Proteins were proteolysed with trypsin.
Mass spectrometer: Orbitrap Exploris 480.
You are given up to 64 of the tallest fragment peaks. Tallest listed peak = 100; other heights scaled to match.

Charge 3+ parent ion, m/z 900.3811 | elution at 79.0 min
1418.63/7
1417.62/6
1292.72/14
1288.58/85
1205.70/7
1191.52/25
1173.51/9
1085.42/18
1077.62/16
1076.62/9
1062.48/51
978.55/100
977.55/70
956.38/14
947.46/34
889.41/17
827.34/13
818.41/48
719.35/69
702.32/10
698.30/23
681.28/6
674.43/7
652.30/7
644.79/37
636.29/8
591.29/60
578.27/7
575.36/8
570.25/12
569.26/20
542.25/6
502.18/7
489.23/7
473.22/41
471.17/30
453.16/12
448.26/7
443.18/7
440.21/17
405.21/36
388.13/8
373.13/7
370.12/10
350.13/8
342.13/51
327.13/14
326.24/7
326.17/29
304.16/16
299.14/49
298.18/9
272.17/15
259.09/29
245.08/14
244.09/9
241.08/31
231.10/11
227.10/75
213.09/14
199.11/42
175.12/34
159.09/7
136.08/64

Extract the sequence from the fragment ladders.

Precursor: m/z 900.3811; charge: 3+; neutral mass: 2698.121 Da.

y series read C-terminus first; origin at water plus a proton (19.018):
y1 175.12: +156.10 = R
y2 304.16: +129.04 = E
y3 405.21: +101.05 = T
y4 591.29: +186.08 = W
y5 719.35: +128.06 = Q
y6 818.41: +99.06 = V
y7 947.46: +129.05 = E
y8 1062.48: +115.02 = D
y9 1191.52: +129.04 = E
y10 1288.58: +97.06 = P
y11 1417.62: +129.04 = E
Last y ion to MH+: 1281.51 = a gap of unknown composition

b ions: N-terminus first, starting mass one proton (1.007):
b2 327.13: +326.12 = possibly Y + Y
b 652.30: +325.17 = a gap of unknown composition

Joining the ladders at b 652.30 and y 1417.62: 630.22 = a gap of unknown composition

Putting the steps together: {326.12}{325.17}{630.22}EPEDEVQWTER. This is not a full sequence.

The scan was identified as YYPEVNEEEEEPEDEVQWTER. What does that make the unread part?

326.12 = YY (calculated 326.127)
325.17 = PEV (calculated 325.164)
630.22 = NEEEE (calculated 630.213)
Total: 2698.119 Da calculated, 2698.121 Da from the precursor.

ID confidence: near certain
Identified fragments:
136.08 → imm(Y)
159.09 → imm(W)
175.12 → y1
199.11 → internal PE-CO
213.09 → internal TE-H2O
227.10 → internal PE
231.10 → internal TE
241.08 → internal EE-H2O
244.09 → internal NE
245.08 → internal ED
259.09 → internal EE
299.14 → a2
304.16 → y2
326.17 → internal PEV
327.13 → b2
342.13 → internal PED
370.12 → internal EEE-H2O
373.13 → internal NEE
388.13 → internal EEE
405.21 → y3
440.21 → internal PEVN
471.17 → internal EPED
489.23 → internal YPEV
502.18 → internal NEEE
569.26 → internal PEVNE
591.29 → y4
644.79 → y10^2+
652.30 → b5
698.30 → internal PEVNEE
702.32 → y5-NH3
719.35 → y5
818.41 → y6
947.46 → y7
1062.48 → y8
1173.51 → y9-H2O
1191.52 → y9
1288.58 → y10
1417.62 → y11
1418.63 → y11 isotope